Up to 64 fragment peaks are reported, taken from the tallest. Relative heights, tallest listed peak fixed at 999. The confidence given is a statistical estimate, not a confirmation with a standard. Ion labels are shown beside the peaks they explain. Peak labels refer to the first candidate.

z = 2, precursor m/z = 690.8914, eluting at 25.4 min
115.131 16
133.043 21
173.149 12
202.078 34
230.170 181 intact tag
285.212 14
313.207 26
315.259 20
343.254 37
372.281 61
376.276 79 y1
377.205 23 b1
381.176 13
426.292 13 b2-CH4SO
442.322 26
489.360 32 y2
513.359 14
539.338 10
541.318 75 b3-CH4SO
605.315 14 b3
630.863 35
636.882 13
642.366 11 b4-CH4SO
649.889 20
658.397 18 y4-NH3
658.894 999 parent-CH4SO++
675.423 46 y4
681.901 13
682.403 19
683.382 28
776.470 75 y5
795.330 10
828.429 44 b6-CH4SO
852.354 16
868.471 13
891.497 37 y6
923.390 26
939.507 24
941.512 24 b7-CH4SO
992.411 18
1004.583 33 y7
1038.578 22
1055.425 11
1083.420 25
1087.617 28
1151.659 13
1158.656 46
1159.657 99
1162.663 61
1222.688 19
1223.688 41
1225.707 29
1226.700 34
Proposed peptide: [TMT6plex]-M[Oxidation]IDTGEIK[TMT6plex] [0.90]
Chemical formula: C54[13C]8H107N11[15N]2O19S
Bonds covered: 6 of 7
Protein match: GDP-mannose pyrophosphatase (nudK, A0A411DQG5)
Residues: 169-176

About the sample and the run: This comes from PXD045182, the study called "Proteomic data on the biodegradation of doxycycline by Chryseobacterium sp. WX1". The sample under study is from Chryseobacterium sp. P567. The sample: strain: WX1; material: cells; time: 24 h; medium: doxycycline degradation medium. The digestion used trypsin. Instrument: Orbitrap Exploris 480; fragmentation: HCD.